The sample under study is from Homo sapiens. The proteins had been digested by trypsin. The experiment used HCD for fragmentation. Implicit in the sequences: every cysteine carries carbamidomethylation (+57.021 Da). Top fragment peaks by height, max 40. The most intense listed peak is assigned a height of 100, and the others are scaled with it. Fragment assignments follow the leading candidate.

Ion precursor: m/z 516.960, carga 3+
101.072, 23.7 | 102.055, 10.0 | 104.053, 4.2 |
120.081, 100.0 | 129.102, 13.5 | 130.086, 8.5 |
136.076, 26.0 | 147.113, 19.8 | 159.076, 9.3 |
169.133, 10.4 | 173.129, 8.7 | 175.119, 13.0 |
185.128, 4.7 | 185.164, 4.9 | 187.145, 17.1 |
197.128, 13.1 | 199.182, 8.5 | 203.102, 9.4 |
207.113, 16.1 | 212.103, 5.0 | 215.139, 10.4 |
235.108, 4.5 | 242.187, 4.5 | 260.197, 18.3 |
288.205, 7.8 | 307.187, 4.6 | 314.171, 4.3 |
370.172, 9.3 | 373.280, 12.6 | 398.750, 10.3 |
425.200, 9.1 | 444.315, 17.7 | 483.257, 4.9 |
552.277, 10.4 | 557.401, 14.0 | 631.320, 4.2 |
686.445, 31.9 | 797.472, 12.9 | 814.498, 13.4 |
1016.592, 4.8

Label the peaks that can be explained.
| m/z | ion |
|---|---|
| 147.113 | y1 +K |
| 260.197 | y2 +L |
| 373.280 | y3 +L |
| 187.145 | y3++ |
| 444.315 | y4 +A |
| 557.401 | y5 +I |
| 686.445 | y6 +E |
| 814.498 | y7 +Q |
| 159.076 | b2 +AS |
| 129.102 | y1-H2O |
| 130.086 | y1-NH3 |
| 242.187 | y2-H2O |
| 797.472 | y7-NH3 |
| 398.750 | y7-H2O++ |
| 370.172 | b4-H2O |
| 483.257 | b5-H2O |
| 185.128 | internal-IA |
| 197.128 | internal-TL-H2O |
| 207.113 | internal-SF-CO |
| 215.139 | internal-TL |
| 235.108 | internal-SF |
| 314.171 | internal-EIA |
| 101.072 | immonium Q |
| 102.055 | immonium E |
| 120.081 | immonium F |

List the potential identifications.
1. ASQTLSFQEIALLK, probability 0.99